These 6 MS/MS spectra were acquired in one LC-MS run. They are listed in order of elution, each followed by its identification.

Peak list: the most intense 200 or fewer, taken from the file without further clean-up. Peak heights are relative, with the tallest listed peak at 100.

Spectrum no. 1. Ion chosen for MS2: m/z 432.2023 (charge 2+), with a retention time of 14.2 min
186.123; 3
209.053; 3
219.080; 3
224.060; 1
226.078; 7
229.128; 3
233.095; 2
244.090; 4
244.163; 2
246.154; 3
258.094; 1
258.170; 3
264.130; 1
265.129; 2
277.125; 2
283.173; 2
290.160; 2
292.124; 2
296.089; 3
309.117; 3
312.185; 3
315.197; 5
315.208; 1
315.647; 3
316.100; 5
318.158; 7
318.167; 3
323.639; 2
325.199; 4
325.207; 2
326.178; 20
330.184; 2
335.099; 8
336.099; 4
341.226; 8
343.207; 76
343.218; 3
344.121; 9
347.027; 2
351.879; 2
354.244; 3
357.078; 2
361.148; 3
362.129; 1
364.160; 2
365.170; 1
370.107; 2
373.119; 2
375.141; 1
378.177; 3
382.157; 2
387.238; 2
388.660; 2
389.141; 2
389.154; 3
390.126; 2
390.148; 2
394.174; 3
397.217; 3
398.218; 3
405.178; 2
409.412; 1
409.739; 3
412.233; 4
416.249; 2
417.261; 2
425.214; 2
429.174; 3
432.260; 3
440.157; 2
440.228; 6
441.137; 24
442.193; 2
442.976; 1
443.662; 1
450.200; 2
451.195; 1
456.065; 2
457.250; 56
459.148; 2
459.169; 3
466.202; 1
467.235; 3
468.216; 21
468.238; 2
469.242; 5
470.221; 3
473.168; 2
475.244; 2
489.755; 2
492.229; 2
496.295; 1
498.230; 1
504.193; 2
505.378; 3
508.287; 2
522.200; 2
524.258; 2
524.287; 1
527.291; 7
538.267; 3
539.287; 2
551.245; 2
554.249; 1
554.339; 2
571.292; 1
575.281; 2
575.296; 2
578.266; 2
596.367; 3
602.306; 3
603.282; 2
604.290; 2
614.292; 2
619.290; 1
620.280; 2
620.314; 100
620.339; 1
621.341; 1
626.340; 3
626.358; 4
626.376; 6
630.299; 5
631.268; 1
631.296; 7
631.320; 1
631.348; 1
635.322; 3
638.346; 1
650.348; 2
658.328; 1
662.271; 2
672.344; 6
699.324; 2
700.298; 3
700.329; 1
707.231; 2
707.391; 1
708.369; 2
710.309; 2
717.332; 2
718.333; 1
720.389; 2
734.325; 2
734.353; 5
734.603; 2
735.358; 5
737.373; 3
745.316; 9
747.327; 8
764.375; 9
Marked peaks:
ion	m/z
y2	246.154
y3	343.207
y4	457.250
y4(2+)	229.128
y5	620.314
y6	734.353
b2	244.090
y3-H2O	325.199
y3-NH3	326.178
y4-NH3	440.228
y5-NH3	603.282
y6-NH3	717.332
b2-H2O	226.078
b3-H2O	389.141
b3-NH3	390.126
y6-NH3 iso1	718.333
y6 iso1	735.358
Peptide: ENYNPAR
Confidence in the match: high, 98%
Modified residues: none | Calculated monoisotopic mass: 862.3933 Da | Backbone bonds with an ion: 5 of 6 | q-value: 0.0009

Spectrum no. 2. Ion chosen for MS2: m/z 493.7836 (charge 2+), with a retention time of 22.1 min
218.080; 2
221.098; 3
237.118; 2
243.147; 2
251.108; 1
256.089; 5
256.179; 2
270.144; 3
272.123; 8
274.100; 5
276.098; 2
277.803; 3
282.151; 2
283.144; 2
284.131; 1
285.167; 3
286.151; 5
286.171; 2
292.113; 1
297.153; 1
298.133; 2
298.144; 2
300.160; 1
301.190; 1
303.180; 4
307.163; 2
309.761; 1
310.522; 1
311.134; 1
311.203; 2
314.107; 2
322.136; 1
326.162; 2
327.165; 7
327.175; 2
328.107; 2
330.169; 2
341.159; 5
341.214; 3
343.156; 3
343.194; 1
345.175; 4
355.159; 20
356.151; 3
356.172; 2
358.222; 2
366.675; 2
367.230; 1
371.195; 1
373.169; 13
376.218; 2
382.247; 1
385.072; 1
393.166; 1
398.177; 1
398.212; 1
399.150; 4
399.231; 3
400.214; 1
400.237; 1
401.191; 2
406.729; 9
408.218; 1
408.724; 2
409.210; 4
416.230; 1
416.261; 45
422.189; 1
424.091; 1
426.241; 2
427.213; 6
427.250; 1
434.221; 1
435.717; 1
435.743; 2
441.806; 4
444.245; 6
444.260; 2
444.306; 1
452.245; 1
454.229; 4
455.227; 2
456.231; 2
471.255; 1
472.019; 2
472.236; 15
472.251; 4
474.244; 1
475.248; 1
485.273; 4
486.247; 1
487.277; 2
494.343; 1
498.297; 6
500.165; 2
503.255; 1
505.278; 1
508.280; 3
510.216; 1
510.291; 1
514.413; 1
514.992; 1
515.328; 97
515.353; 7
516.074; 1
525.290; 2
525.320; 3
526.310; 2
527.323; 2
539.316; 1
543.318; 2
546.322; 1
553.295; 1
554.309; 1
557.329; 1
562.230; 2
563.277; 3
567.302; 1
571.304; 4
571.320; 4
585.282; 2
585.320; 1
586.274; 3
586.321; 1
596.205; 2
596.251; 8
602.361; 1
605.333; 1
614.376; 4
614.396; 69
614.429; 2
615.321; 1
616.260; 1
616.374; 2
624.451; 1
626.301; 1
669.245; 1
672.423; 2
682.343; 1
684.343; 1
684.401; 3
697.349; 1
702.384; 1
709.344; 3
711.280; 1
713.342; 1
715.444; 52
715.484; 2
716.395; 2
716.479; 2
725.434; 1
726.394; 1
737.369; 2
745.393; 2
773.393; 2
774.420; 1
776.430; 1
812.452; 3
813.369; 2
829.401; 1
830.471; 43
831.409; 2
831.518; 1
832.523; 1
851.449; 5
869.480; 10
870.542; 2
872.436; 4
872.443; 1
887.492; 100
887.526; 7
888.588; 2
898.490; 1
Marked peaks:
ion	m/z
y2	303.180
y3	416.261
y4	515.328
y5	614.396
y6	715.444
y6(2+)	358.222
y7	830.471
y8	887.492
y8(2+)	444.245
b3	272.123
b4	373.169
b5	472.236
b6	571.304
b7	684.401
b8	812.452
y2-H2O	285.167
y2-NH3	286.151
y3-NH3	399.231
y4-NH3	498.297
y7-H2O(2+)	406.729
y8-H2O	869.480
y8-NH3(2+)	435.743
b4-H2O	355.159
b5-H2O	454.229
b6-H2O	553.295
a4	345.175
prec-NH3(2+)	485.273
internal GDT	274.100
y3-NH3 iso1	400.237
Peptide: VGDTVVIQR
Confidence in the match: high, 99%
Modified residues: none | Calculated monoisotopic mass: 985.5556 Da | Backbone bonds with an ion: 8 of 8 | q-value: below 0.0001

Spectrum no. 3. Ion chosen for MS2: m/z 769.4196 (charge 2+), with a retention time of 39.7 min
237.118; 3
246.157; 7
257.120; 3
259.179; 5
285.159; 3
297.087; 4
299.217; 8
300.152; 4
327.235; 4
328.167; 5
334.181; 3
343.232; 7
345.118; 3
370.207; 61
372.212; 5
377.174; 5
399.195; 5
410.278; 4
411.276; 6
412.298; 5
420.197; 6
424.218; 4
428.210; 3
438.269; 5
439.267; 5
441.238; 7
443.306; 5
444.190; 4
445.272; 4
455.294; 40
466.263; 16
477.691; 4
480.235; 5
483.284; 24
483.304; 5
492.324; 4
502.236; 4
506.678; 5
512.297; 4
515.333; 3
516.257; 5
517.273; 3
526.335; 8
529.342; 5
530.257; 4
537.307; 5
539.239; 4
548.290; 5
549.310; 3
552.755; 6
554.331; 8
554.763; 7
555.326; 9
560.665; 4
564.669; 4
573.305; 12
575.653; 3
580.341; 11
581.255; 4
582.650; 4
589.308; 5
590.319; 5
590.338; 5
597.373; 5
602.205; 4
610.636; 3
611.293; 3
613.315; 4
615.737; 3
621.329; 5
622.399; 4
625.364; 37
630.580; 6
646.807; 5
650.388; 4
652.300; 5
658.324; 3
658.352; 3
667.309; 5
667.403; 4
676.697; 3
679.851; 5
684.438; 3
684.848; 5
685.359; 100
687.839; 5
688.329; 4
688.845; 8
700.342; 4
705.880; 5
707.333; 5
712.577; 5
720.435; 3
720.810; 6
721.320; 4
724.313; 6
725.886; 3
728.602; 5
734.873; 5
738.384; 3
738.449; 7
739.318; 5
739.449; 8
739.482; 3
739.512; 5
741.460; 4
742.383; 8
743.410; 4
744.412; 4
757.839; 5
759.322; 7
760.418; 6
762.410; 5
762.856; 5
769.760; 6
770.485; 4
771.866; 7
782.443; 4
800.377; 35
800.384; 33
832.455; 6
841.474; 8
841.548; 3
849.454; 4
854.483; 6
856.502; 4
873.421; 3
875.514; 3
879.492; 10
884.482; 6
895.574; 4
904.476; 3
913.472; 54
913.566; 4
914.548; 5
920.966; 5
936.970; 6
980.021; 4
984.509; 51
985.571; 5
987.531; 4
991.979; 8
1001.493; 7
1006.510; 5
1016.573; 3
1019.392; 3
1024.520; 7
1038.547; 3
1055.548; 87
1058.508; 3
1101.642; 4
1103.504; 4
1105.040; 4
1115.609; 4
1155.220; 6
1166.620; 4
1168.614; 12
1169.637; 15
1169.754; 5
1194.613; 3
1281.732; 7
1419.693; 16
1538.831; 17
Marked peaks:
ion	m/z
y2	246.157
y5	517.273
y7	685.359
y8	800.384
y9	913.472
y10	984.509
y11	1055.548
y12	1168.614
y13	1281.732
b3	257.120
b4	370.207
b5	483.284
b6	554.331
b7	625.364
b8	738.449
b5-NH3	466.263
b6-NH3	537.307
b8-H2O	720.435
a5	455.294
a6	526.335
a7	597.373
prec-H2O(2+)	760.418
Peptide: AGQLIAAIDPAGVDAR
Confidence in the match: high, 99%
Modified residues: none | Calculated monoisotopic mass: 1536.8260 Da | Backbone bonds with an ion: 9 of 15 | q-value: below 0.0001

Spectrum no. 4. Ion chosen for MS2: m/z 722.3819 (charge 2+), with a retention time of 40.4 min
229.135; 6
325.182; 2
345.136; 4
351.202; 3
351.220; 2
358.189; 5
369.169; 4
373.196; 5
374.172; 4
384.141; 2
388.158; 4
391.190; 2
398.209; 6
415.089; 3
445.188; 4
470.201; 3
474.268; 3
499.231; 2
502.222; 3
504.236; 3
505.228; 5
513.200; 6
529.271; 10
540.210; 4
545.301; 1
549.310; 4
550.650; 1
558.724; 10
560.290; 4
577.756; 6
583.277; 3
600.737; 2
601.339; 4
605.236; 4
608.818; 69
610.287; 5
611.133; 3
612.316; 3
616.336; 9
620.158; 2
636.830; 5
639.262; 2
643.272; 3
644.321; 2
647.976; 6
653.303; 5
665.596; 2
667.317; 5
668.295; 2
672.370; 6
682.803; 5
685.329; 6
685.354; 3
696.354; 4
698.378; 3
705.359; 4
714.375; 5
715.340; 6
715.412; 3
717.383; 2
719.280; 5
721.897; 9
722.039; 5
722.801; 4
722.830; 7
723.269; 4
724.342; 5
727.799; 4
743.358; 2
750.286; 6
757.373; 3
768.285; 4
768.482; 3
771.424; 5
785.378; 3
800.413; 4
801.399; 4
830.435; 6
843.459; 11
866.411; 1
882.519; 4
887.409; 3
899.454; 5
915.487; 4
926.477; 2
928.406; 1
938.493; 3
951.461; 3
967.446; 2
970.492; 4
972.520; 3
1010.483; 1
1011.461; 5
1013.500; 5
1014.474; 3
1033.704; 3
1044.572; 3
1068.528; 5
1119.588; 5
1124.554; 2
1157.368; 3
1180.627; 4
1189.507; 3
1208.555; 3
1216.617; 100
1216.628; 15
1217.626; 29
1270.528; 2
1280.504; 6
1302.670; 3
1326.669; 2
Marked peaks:
ion	m/z
y4	474.268
y5	545.301
y6	616.336
y7	715.412
y8	843.459
y9	972.520
y10	1119.588
y10(2+)	560.290
y11	1216.628
y11(2+)	608.818
b3	325.182
b8	899.454
b9	970.492
y7-NH3	698.378
y12-H2O	1326.669
b5-H2O	583.277
internal PFE	374.172
Peptide: VQPFEQVAAAVER
Confidence in the match: high, 99%
Modified residues: none | Calculated monoisotopic mass: 1442.7518 Da | Backbone bonds with an ion: 8 of 12 | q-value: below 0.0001

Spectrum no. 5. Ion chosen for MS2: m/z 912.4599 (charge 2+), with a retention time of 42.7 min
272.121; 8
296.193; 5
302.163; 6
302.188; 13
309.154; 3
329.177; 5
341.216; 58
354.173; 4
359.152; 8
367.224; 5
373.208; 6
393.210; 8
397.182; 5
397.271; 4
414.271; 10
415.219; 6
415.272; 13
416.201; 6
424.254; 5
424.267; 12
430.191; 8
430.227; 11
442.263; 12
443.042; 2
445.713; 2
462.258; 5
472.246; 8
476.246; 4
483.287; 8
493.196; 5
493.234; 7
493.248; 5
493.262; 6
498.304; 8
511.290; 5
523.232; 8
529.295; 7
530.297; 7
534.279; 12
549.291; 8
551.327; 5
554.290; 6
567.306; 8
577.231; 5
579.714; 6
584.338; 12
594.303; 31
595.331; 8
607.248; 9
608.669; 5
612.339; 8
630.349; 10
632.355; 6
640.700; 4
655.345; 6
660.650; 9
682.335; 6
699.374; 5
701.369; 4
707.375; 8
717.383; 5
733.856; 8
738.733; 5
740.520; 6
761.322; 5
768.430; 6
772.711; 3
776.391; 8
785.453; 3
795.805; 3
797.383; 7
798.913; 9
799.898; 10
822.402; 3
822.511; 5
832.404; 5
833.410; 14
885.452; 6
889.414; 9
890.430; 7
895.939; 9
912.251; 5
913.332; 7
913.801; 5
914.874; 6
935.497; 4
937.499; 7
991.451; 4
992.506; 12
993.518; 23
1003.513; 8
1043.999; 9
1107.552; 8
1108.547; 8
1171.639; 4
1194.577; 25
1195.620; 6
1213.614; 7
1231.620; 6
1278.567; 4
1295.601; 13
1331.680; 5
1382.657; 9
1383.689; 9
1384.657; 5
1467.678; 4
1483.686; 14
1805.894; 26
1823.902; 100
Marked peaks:
ion	m/z
y4	493.248
y5	594.303
y6	707.375
y7	822.402
y8	935.497
y9	992.506
y10	1107.552
y11	1194.577
y12	1295.601
y13	1382.657
y14	1483.686
b4	341.216
b5	442.263
b6	529.295
b7	630.349
b8	717.383
b9	832.404
b10	889.414
b14	1331.680
y12-NH3	1278.567
y14-NH3(2+)	733.856
b5-H2O	424.254
b6-H2O	511.290
b7-H2O	612.339
b8-H2O	699.374
a5	414.271
prec	1823.902
internal ITFN	476.246
y10 iso1	1108.547
Peptide: AGVLTSTSDGLDITFNGR
Confidence in the match: high, 99%
Modified residues: none | Calculated monoisotopic mass: 1822.9061 Da | Backbone bonds with an ion: 11 of 17 | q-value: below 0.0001

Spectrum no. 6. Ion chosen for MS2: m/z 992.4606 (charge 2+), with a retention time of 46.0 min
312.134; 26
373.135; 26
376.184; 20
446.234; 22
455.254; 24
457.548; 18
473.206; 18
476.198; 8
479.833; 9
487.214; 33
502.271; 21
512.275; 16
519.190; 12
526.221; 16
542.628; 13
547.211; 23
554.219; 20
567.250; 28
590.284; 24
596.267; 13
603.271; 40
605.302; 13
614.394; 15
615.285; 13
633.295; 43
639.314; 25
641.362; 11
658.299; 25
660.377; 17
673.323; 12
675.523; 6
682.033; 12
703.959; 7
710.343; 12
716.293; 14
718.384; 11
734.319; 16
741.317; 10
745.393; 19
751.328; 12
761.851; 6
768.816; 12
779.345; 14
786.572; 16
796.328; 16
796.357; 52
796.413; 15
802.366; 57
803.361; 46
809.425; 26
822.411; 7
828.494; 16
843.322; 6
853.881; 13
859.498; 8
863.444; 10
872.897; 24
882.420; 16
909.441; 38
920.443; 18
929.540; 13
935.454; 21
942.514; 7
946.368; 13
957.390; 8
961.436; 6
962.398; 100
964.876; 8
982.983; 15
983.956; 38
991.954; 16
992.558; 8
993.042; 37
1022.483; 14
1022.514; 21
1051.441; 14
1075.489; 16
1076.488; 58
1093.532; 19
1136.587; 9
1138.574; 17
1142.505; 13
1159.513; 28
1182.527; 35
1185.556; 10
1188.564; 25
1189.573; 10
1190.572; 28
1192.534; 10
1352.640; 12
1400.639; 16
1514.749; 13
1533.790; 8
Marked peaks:
ion	m/z
y5	590.284
y7	802.366
y8	962.398
y9	1075.489
y10	1188.564
b6	633.295
b7	796.357
b8	909.441
b9	1022.514
b10	1182.527
b6-H2O	615.285
prec-NH3(2+)	983.956
internal EAGD	373.135
y10 iso1	1189.573
Peptide: IEAGDFYILC[+57.0215]PDNDVSR
Confidence in the match: fairly high, 90%
Modified residues: carbamidomethylation on C10 | Calculated monoisotopic mass: 1982.9044 Da | Backbone bonds with an ion: 6 of 16 | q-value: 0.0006

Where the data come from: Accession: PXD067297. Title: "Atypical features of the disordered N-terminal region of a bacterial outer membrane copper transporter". The sample was sourced from Caulobacter vibrioides NA1000. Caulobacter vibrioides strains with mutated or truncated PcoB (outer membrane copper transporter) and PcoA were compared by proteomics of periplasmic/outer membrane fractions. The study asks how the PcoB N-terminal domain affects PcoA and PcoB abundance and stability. Conditions of this sample: strain: NA1000; medium: PYE. Digestion was done with trypsin. Source instrument: timsTOF Pro.